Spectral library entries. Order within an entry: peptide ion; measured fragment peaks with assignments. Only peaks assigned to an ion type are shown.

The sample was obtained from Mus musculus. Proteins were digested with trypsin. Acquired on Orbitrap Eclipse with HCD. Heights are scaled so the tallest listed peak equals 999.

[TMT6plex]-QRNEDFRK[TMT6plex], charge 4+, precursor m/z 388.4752
112.087: 55 = imm R-NH3
120.081: 226 = imm F
230.170: 999 = intact tag
257.668: 53 = b2^2
314.690: 45 = b3^2
330.234: 57 = a1
340.226: 241 = y3^2
358.229: 126 = b1
376.276: 316 = y1
379.211: 68 = b4^2
436.725: 194 = b5^2
497.303: 61 = b2-NH3
515.350: 66 = y2-NH3
611.346: 56 = b3-NH3
Certainty: high, 99%

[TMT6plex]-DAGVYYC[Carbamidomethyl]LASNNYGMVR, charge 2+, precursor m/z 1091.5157
133.043: 114 = imm C(cam)
136.076: 481 = imm Y
158.092: 110 = y1-NH3
175.119: 415 = y1
230.170: 878 = intact tag
246.127: 142 = internal C[Carbamidomethyl]L-CO
257.161: 134 = y2-NH3
274.122: 103 = internal C[Carbamidomethyl]L
324.101: 115 = internal YC[Carbamidomethyl]
335.135: 77 = internal NYG
345.159: 125 = internal C[Carbamidomethyl]LA
345.197: 880 = b1
388.239: 284 = a2
416.234: 357 = b2
445.261: 120 = a3
462.249: 91 = y4
473.256: 999 = b3
487.164: 124 = internal YYC[Carbamidomethyl]
544.329: 529 = a4
572.324: 665 = b4
707.392: 127 = a5
722.329: 78 = y6-NH3
735.387: 462 = b5
898.450: 190 = b6
1030.486: 78 = a7
1058.480: 131 = b7
Certainty: high, 99%